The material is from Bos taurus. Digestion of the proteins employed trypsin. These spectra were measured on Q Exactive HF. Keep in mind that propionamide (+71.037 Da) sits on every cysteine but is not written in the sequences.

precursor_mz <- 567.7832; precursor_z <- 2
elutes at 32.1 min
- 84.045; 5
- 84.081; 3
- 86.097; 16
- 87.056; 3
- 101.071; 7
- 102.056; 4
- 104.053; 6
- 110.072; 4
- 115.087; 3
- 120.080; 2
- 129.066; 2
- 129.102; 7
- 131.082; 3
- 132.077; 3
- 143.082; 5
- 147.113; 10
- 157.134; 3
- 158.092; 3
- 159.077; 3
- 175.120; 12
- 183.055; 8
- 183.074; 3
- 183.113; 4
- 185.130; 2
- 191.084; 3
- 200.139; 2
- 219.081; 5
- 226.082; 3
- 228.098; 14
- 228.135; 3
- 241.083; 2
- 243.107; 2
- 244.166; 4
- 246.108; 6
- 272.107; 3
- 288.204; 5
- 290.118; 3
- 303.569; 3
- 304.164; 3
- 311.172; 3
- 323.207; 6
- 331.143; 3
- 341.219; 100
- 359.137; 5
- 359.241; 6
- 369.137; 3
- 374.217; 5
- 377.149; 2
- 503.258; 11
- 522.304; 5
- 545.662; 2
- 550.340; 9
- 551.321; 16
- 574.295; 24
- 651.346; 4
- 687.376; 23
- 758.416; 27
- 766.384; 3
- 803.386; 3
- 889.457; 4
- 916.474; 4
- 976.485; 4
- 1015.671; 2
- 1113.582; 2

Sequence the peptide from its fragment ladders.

For precursor m/z 567.7832 and charge 2+: neutral mass 1133.552 Da.

y ladder as read from the C-terminus, with water plus a proton (19.018) as the base:
y1 175.120: +156.102 = R
y3 374.217: +199.097 = possibly A + Q (order not shown)
y4 503.258: +129.041 = E
y5 574.295: +71.037 = A
y6 687.376: +113.081 = L/I
y7 758.416: +71.040 = A
y8 889.457: +131.041 = M
y9 976.485: +87.028 = S
Mass difference, last y ion to MH+: 158.07 = possibly A + S, or G + T (order not shown)

In the b series, reading runs from the N-terminus and begins at a proton (1.007):
b2 159.077: +158.070 = possibly A + S, or G + T (order not shown)
b3 246.108: +87.031 = S
b4 377.149: +131.041 = M

These steps get as far as [gap 158.070]SMALAE[gap 199.097]R, leaving the gaps open. L = Leu or Ile.

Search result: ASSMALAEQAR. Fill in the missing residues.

AS accounts for the 158.070 gap (calc. 158.069).
QA accounts for the 199.097 gap (calc. 199.096).
Peptide mass: 1133.550 Da (calculated).

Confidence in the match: firm
What each peak is: 175.12 [y1] | 374.22 [y3] | 503.26 [y4] | 574.30 [y5] | 687.38 [y6] | 758.42 [y7] | 889.46 [y8] | 976.49 [y9] | 159.08 [b2] | 246.11 [b3] | 377.15 [b4] | 158.09 [y1-17] | 228.10 [b3-18] | 359.14 [b4-18] | 131.08 [a2] | 272.11 [int. SMA-18] | 290.12 [int. SMA] | 84.05 [imm. E-18] | 86.10 [imm. L/I] | 101.07 [imm. Q] | 102.06 [imm. E] | 104.05 [imm. M]